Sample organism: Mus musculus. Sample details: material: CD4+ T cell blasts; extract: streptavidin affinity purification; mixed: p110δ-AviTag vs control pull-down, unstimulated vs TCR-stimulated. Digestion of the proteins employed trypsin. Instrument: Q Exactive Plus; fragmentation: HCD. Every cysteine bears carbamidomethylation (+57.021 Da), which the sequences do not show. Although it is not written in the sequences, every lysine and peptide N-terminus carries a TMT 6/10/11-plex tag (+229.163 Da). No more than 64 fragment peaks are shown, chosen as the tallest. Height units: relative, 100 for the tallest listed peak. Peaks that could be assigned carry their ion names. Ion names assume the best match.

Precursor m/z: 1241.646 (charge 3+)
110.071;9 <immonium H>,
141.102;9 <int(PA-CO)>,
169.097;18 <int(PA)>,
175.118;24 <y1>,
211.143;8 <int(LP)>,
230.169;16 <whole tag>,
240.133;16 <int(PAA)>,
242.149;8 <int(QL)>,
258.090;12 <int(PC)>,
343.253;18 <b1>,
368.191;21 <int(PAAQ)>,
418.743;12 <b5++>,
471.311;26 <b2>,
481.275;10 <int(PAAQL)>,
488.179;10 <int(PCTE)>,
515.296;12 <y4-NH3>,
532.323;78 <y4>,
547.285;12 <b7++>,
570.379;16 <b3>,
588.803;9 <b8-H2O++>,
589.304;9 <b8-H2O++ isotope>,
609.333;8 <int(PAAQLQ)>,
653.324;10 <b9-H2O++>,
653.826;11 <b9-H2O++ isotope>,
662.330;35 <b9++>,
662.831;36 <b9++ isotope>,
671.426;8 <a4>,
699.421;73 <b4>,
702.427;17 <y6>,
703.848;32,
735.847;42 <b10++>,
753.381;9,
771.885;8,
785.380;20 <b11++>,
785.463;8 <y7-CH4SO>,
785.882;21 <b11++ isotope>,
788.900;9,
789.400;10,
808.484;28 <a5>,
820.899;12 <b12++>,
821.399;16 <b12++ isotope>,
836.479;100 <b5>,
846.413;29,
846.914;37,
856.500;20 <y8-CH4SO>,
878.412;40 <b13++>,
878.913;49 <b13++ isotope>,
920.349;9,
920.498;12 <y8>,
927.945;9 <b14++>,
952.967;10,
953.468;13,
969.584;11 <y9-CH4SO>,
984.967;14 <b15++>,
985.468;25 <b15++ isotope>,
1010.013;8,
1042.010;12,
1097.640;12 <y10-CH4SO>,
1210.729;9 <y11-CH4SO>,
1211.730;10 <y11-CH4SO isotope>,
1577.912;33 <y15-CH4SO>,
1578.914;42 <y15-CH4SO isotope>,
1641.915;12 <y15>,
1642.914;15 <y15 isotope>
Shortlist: {"LQVEHPCTEM[Oxidation]VADVNLPAAQLQIAM[Oxidation]GIPLFR": 0.99}
Formula: C161[13C]4H269N42[15N]O48S3
Intensity explained: 86%